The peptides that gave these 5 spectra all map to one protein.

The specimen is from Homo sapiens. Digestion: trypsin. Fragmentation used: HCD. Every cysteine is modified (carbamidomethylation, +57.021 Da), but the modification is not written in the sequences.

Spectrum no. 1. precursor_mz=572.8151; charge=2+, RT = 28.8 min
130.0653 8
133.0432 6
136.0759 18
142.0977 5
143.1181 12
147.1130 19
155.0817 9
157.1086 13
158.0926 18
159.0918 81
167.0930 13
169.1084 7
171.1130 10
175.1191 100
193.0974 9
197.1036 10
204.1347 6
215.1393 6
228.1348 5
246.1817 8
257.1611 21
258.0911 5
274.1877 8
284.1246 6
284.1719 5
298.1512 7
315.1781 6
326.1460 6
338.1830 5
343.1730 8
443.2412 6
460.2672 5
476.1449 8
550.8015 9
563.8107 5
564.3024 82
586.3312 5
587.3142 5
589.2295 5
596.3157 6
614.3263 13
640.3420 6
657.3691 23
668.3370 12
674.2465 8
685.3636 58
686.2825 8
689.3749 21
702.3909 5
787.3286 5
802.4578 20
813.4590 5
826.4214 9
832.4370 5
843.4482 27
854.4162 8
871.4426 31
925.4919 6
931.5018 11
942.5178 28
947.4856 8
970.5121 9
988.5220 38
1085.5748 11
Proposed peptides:
1) RGELGTAWVR: almost certain, 99%
Labelled peaks: 175.1191 = y1+ | 274.1877 = y2+ | 460.2672 = y3+ | 689.3749 = y6+ | 802.4578 = y7+ | 931.5018 = y8+ | 988.5220 = y9+ | 343.1730 = b3+ | 614.3263 = b6+ | 685.3636 = b7+ | 871.4426 = b8+ | 970.5121 = b9+ | 157.1086 = y1-H2O+ | 158.0926 = y1-NH3+ | 257.1611 = y2-NH3+ | 443.2412 = y3-NH3+ | 197.1036 = b2-NH3+ | 326.1460 = b3-NH3+ | 596.3157 = b6-H2O+ | 668.3370 = b7-NH3+ | 854.4162 = b8-NH3+ | 315.1781 = a3+ | 586.3312 = a6+ | 657.3691 = a7+ | 843.4482 = a8+ | 942.5178 = a9+ | 563.8107 = p-H2O++ | 564.3024 = p-NH3++ | 143.1181 = internal LG-CO | 171.1130 = internal LG | 159.0918 = immonium W

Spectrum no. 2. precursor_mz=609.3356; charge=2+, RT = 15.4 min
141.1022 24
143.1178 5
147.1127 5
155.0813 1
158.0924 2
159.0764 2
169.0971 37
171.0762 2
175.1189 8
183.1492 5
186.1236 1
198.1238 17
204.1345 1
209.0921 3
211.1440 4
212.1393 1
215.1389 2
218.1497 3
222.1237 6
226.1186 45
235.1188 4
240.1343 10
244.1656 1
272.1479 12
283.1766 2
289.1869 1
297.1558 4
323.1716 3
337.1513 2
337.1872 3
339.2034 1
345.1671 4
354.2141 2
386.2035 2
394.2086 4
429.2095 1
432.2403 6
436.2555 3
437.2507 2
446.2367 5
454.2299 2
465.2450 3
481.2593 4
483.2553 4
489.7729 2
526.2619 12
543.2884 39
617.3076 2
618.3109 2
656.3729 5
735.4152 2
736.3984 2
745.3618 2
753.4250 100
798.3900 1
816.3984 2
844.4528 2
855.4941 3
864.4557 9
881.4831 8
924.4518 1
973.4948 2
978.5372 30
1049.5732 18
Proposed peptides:
1) APAPQPLPPSSR: almost certain, 99%
Labelled peaks: 175.1189 = y1+ | 446.2367 = y4+ | 543.2884 = y5+ | 656.3729 = y6+ | 753.4250 = y7+ | 881.4831 = y8+ | 978.5372 = y9+ | 489.7729 = y9++ | 1049.5732 = y10+ | 169.0971 = b2+ | 240.1343 = b3+ | 337.1872 = b4+ | 465.2450 = b5+ | 158.0924 = y1-NH3+ | 429.2095 = y4-NH3+ | 526.2619 = y5-NH3+ | 735.4152 = y7-H2O+ | 736.3984 = y7-NH3+ | 864.4557 = y8-NH3+ | 432.2403 = y8-H2O++ | 481.2593 = y9-NH3++ | 222.1237 = b3-H2O+ | 141.1022 = a2+ | 212.1393 = a3+ | 437.2507 = a5+ | 183.1492 = internal PL-CO | 198.1238 = internal PQ-CO | 211.1440 = internal PL | 226.1186 = internal PQ | 297.1558 = internal APQ | 323.1716 = internal PQP | 339.2034 = internal QPL | 394.2086 = internal PAPQ | 436.2555 = internal PQPL

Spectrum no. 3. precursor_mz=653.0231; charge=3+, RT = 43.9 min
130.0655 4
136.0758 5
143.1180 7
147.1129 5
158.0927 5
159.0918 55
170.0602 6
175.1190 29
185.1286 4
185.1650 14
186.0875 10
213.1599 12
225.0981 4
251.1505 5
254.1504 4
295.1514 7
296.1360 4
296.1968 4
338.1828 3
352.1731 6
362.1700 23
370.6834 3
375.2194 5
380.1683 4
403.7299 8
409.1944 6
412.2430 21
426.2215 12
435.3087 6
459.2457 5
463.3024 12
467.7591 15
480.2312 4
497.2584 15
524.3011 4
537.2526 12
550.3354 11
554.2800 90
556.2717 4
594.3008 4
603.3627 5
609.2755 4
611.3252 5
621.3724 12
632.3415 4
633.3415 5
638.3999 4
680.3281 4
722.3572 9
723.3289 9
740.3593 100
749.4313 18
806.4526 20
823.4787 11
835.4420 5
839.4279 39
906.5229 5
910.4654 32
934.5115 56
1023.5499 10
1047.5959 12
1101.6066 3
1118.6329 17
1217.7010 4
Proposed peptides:
1) VLLHSAQGQLAVWGAGGHR: almost certain, 99%
Labelled peaks: 175.1190 = y1+ | 426.2215 = y4+ | 497.2584 = y5+ | 554.2800 = y6+ | 740.3593 = y7+ | 370.6834 = y7++ | 839.4279 = y8+ | 910.4654 = y9+ | 1023.5499 = y10+ | 213.1599 = b2+ | 463.3024 = b4+ | 550.3354 = b5+ | 621.3724 = b6+ | 749.4313 = b7+ | 375.2194 = b7++ | 806.4526 = b8+ | 403.7299 = b8++ | 934.5115 = b9+ | 467.7591 = b9++ | 1047.5959 = b10+ | 524.3011 = b10++ | 1118.6329 = b11+ | 1217.7010 = b12+ | 158.0927 = y1-NH3+ | 295.1514 = y2-NH3+ | 352.1731 = y3-NH3+ | 409.1944 = y4-NH3+ | 480.2312 = y5-NH3+ | 537.2526 = y6-NH3+ | 723.3289 = y7-NH3+ | 362.1700 = y7-NH3++ | 603.3627 = b6-H2O+ | 459.2457 = b9-NH3++ | 1101.6066 = b11-NH3+ | 185.1650 = a2+ | 435.3087 = a4+ | 906.5229 = a9+ | 185.1286 = internal LA | 186.0875 = internal QG | 225.0981 = internal HS | 251.1505 = internal LH | 296.1360 = internal HSA | 338.1828 = internal LHS | 159.0918 = immonium W

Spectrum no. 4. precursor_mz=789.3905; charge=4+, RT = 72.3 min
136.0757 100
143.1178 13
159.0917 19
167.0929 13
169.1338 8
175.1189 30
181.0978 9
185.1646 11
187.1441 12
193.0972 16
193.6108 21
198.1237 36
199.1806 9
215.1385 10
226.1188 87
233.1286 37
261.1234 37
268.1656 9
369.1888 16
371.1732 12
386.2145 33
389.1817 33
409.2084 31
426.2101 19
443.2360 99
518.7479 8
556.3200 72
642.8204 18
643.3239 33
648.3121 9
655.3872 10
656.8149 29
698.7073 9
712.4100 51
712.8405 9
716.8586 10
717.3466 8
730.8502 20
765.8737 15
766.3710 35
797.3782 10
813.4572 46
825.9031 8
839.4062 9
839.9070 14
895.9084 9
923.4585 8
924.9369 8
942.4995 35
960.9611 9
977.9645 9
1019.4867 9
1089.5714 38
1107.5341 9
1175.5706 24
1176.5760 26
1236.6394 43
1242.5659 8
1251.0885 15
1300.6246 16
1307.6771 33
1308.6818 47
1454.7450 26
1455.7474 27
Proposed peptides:
1) YPQPPVDHTLGTEAGHFAFFETGVLGPGGR: almost certain, 99%
Labelled peaks: 175.1189 = y1+ | 386.2145 = y4+ | 193.6108 = y4++ | 443.2360 = y5+ | 556.3200 = y6+ | 655.3872 = y7+ | 712.4100 = y8+ | 813.4572 = y9+ | 942.4995 = y10+ | 1089.5714 = y11+ | 1236.6394 = y12+ | 1307.6771 = y13+ | 1454.7450 = y14+ | 261.1234 = b2+ | 389.1817 = b3+ | 797.3782 = b7+ | 369.1888 = y4-NH3+ | 426.2101 = y5-NH3+ | 371.1732 = b3-H2O+ | 233.1286 = a2+ | 187.1441 = internal TL-CO | 198.1237 = internal PQ-CO | 215.1385 = internal TL | 226.1188 = internal PQ | 268.1656 = internal LGP | 409.2084 = internal PPVD | 136.0757 = immonium Y | 1308.6818 = y13+ M+1 | 1455.7474 = y14+ M+1

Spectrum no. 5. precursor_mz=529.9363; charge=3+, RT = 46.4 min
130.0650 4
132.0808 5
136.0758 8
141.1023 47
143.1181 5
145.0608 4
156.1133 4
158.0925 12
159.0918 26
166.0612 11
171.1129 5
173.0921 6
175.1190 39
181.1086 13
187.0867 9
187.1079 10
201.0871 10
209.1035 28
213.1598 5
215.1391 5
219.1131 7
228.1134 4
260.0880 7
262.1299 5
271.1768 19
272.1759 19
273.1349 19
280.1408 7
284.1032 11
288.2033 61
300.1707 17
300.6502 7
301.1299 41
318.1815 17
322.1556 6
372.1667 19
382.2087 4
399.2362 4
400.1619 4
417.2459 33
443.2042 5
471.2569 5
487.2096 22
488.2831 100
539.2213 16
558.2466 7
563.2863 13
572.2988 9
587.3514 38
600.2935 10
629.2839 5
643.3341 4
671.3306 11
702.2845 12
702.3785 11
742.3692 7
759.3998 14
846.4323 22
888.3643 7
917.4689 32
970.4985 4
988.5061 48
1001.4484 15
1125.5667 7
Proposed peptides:
1) LWYHAASGDVAELR: almost certain, 99%
Labelled peaks: 175.1190 = y1+ | 288.2033 = y2+ | 417.2459 = y3+ | 488.2831 = y4+ | 587.3514 = y5+ | 702.3785 = y6+ | 759.3998 = y7+ | 846.4323 = y8+ | 917.4689 = y9+ | 988.5061 = y10+ | 1125.5667 = y11+ | 563.2863 = y11++ | 300.1707 = b2+ | 600.2935 = b4+ | 300.6502 = b4++ | 671.3306 = b5+ | 742.3692 = b6+ | 1001.4484 = b9+ | 158.0925 = y1-NH3+ | 271.1768 = y2-NH3+ | 399.2362 = y3-H2O+ | 471.2569 = y4-NH3+ | 970.4985 = y10-H2O+ | 272.1759 = a2+ | 572.2988 = a4+ | 643.3341 = a5+ | 143.1181 = internal VA-CO | 145.0608 = internal SG | 171.1129 = internal VA | 173.0921 = internal AE-CO | 181.1086 = internal HA-CO | 201.0871 = internal AE | 209.1035 = internal HA | 260.0880 = internal SGD | 273.1349 = internal YH-CO | 280.1408 = internal HAA | 301.1299 = internal YH | 372.1667 = internal YHA | 443.2042 = internal YHAA | 487.2096 = internal WYH | 558.2466 = internal WYHA | 136.0758 = immonium Y | 159.0918 = immonium W

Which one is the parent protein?
Apical endosomal glycoprotein (MAMDC4, Q6UXC1).

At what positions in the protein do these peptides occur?
LWYHAASGDVAELR (144-157), RGELGTAWVR (378-387), APAPQPLPPSSR (441-452), YPQPPVDHTLGTEAGHFAFFETGVLGPGGR (1006-1035), VLLHSAQGQLAVWGAGGHR (1071-1089).

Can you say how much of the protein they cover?
The sequence coverage is 85 of 1216 residues, equal to 7%.